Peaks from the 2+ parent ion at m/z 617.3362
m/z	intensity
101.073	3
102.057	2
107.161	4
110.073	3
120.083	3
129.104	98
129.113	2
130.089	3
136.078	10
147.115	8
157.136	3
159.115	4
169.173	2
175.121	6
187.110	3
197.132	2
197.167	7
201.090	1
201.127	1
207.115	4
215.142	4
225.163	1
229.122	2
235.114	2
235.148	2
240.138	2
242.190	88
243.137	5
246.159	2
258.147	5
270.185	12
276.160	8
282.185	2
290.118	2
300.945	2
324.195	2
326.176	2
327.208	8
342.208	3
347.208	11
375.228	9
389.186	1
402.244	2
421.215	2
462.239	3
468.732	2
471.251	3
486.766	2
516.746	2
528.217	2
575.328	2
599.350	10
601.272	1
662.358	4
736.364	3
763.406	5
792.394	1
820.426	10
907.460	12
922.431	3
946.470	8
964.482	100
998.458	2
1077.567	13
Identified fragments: [(129.104, "a1"), (175.121, "y1"), (201.127, "int SL"), (229.122, "int LD"), (240.138, "int IGS-H2O"), (242.190, "a2"), (246.159, "y2"), (258.147, "int IGS"), (270.185, "b2"), (327.208, "b3"), (347.208, "y3"), (462.239, "y4"), (575.328, "y5"), (662.358, "y6"), (763.406, "y7"), (820.426, "y8"), (907.460, "y9"), (946.470, "y10-H2O"), (964.482, "y10"), (1077.567, "y11")]
Likeliest peptide: [+57.0215]-VIGSGTSLDTAR (high)
Modifications: carbamidomethylation on the N-terminus; Molecular formula: C50H88N16O20; Calculated monoisotopic mass: 1232.6361 Da; Error: +17.6 ppm; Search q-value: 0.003; Residues the ladder does not order: none

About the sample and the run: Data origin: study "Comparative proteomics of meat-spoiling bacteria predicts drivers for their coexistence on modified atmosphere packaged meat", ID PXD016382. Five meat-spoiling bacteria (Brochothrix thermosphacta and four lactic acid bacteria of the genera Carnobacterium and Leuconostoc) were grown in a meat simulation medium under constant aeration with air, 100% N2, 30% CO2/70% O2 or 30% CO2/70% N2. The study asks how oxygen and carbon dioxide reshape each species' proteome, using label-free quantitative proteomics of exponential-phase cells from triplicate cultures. Sample conditions: material: bacterial cells; medium: meat simulation medium; time: exponential growth phase. Proteolytic enzyme: trypsin. Measured on Q Exactive HF-X (HCD).